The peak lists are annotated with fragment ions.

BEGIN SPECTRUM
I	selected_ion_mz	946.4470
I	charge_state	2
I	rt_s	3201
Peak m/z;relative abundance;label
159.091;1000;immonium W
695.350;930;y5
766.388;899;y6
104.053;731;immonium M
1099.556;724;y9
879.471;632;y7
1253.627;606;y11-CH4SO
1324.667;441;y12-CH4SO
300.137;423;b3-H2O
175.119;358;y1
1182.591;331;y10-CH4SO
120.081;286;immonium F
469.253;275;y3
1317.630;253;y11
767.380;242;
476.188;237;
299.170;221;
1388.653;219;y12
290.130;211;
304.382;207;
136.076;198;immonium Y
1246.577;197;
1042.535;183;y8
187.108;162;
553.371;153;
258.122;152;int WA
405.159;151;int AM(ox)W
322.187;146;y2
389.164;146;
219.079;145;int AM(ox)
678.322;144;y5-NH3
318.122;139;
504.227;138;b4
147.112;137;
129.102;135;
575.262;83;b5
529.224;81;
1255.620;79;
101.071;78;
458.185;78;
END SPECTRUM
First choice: VAM(ox)WAAM(ox)GYIAPEFFR [99%]
Modified residues: oxidation on M3 and oxidation on M7 | Precursor mass error: -0.1 ppm | Matched intensity: 79% | Cleavages seen: 10 of 15 | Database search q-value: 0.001 | Protein match: Uncharacterized protein (PCOR1329_LOCUS44804, A0ABN9U406) | Order not shown by the fragments: V1-W4, A6-M7, P12-E13

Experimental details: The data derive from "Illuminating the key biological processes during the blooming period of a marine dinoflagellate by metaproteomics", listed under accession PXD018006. Material from Prorocentrum donghaiense was analysed. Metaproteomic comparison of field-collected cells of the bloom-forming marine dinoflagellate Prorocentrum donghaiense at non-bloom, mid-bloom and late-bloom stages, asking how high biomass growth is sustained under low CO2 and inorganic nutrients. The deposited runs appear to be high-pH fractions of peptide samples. The sample: material: cells (field phytoplankton); setting: coastal sea, dinoflagellate bloom area; extract: tryptic peptides, high-pH reversed-phase fraction. Proteolysis was carried out with trypsin. Precursors were fragmented using HCD; instrument: Q Exactive HF.